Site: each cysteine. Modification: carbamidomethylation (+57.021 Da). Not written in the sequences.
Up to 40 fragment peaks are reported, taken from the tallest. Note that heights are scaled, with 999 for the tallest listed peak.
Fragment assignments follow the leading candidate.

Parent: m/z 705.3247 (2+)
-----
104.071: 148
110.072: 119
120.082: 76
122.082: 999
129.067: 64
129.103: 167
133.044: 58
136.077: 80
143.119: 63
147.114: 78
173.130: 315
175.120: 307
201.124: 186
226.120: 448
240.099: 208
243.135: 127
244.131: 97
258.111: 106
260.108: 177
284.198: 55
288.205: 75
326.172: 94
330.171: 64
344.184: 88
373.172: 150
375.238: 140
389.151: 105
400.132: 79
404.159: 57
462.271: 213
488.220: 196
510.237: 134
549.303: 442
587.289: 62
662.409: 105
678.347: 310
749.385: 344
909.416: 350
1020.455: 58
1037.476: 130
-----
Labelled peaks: y_1 = 175.12, y_2 = 288.21, y_3 = 375.24, y_4 = 462.27, y_5 = 549.30, y_6 = 678.35, y_7 = 749.39, y_8 = 909.42, y_9 = 1037.48, b_2 = 244.13, b_3 = 373.17, y_9-17 = 1020.46, y_9-18^2 = 510.24, b_2-18 = 226.12, int SL-28 = 173.13, int SL = 201.12, int EQ-18 = 240.10, int IE = 243.14, int EQ = 258.11, imm. C(cam) = 133.04
Putative peptide: [Carbamyl]-SIEQCAESSSLR
Match confidence: fairly high
Modified residues: carbamylation on the N-terminus; Elemental formula: C54H92N18O24S; Calculated mass: 1408.6253 Da; Intensity explained: 59%; Precursor neutral mass: 1408.635 Da; Order not shown by the fragments: S1-I2

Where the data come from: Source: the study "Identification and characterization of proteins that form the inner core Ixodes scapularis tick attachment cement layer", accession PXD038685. Species listed for the study: Ixodes scapularis and Oryctolagus cuniculus. Experimental condition: extract: urea protein extract, trypsin digest. Proteins were digested with trypsin. Mass spectrometer used: Q Exactive HF.